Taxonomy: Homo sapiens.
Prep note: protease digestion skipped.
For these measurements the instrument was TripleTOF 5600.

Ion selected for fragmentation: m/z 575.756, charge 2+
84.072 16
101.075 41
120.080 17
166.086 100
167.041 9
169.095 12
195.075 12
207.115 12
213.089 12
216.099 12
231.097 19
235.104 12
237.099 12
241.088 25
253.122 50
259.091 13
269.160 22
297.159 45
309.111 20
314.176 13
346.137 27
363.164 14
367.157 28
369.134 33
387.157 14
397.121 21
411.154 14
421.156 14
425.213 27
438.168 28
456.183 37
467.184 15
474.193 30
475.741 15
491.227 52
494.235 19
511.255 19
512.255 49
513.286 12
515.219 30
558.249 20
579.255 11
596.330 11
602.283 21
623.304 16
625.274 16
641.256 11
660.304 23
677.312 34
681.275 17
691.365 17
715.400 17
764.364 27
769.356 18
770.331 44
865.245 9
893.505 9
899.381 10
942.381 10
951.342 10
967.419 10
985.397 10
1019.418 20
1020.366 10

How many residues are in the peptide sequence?
A total of 10 residues.

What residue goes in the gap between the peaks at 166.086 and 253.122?
The interval measures 87.036 and matches serine (S), residue mass 87.032.

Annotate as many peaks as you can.
166.086  y1 +F
253.122  y2 +S
677.312  y6
764.364  y7 +S
259.091  b2 +EE
387.157  b3 +Q
770.331  b7
235.104  y2-H2O
363.164  y3-H2O
491.227  y4-H2O
660.304  y6-NH3
369.134  b3-H2O
967.419  b9-H2O
231.097  a2
425.213  PAQQ internal
120.080  F immonium

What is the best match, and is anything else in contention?
EEQSPAQQSF
Confidence: high

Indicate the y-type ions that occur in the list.
y1, y2, y6 and y7.

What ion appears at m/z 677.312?
Peak m/z 677.312 -> y6: the last 6 residues (PAQQSF), charge 1+.